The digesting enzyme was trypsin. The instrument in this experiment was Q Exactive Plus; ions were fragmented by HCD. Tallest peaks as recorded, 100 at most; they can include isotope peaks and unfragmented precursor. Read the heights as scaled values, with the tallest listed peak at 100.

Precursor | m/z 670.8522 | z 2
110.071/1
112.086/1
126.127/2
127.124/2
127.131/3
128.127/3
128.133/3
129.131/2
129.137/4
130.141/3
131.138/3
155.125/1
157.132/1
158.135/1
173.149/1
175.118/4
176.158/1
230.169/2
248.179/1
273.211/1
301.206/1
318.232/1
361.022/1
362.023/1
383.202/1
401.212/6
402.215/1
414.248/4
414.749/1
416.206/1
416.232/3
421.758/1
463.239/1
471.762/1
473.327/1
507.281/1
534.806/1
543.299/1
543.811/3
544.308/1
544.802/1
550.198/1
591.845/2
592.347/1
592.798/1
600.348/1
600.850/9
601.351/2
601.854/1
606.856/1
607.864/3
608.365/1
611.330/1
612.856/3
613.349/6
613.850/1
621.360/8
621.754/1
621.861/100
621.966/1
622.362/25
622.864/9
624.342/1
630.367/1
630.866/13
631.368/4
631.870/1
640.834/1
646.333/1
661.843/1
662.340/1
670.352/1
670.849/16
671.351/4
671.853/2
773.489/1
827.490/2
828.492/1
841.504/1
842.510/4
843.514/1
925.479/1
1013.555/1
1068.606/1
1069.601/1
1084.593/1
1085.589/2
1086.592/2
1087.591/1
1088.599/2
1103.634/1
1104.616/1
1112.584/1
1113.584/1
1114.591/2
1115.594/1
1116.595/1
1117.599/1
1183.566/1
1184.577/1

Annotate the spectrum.
- immonium R-17, 112.086
- reporter, 126.127
- reporter, 127.124
- reporter, 127.131
- reporter, 128.127
- reporter, 128.133
- reporter, 129.131
- reporter, 129.137
- reporter, 130.141
- reporter, 131.138
- y1, 175.118
- intact tag, 230.169
- a1, 273.211
- b1, 301.206
- y3-18, 383.202
- y3, 401.212
- y3 iso1, 402.215
- y5-98^2+, 414.248
- y5-98^2+ iso1, 414.749
- b2, 416.232
- b4-98^2+, 421.758
- y5^2+, 463.239
- y6-98^2+, 471.762
- b6-98^2+, 534.806
- y4-18, 550.198
- p-98^2+, 621.861
- p-98^2+ iso1, 622.362
- p-98^2+ iso2, 622.864
- p-18^2+, 661.843
- p-18^2+ iso1, 662.340
- p^2+, 670.849
- p^2+ iso1, 671.351
- p^2+ iso2, 671.853
- b3, 773.489
- y5-98, 827.490
- y5-98 iso1, 828.492
- b4-98, 842.510
- b4-98 iso1, 843.514
- y5, 925.479
- b6-98, 1068.606
- b6-98 iso1, 1069.601

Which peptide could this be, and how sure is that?
[TMT6plex]-ADK[TMT6plex]S[Phospho]PER [fairly confident]

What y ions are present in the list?
y1, y3 and y5.

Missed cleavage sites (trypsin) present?
It contains 1, located after K3.